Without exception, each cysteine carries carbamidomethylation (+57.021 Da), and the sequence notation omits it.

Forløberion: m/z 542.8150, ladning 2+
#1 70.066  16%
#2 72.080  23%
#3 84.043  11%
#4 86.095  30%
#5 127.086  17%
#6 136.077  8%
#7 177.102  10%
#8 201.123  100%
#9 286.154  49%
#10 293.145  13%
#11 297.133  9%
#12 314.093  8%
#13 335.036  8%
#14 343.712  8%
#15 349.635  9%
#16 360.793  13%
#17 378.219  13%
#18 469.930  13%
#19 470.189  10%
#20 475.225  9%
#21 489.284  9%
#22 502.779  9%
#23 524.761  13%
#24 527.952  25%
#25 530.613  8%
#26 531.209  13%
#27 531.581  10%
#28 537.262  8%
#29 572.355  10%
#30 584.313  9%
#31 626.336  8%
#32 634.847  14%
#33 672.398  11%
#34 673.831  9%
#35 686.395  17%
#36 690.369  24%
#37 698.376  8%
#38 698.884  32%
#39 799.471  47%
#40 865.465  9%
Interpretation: VWLNGLGLGR - 0.90
Elemental formula: C50H81N15O12
Precursor mass error: -3.2 ppm
Bond coverage: 3 of 9
Protein match: Protein bicaudal C-1-like protein (L484_008845, W9RHC5)
Location: 276-285
Explained peaks:
immonium V: 72.080
immonium L/I: 86.095
b2: 286.154
y6: 572.355
y7: 686.395
y8: 799.471

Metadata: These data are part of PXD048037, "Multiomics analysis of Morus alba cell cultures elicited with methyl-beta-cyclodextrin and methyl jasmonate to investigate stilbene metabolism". Biological source: Morus alba. Recorded for this sample: material: suspension culture cells; extract: total protein, phenol extraction, tryptic digest. The proteins were cleaved with trypsin. Which instrument and fragmentation? 6550 iFunnel Q-TOF LC/MS and CID.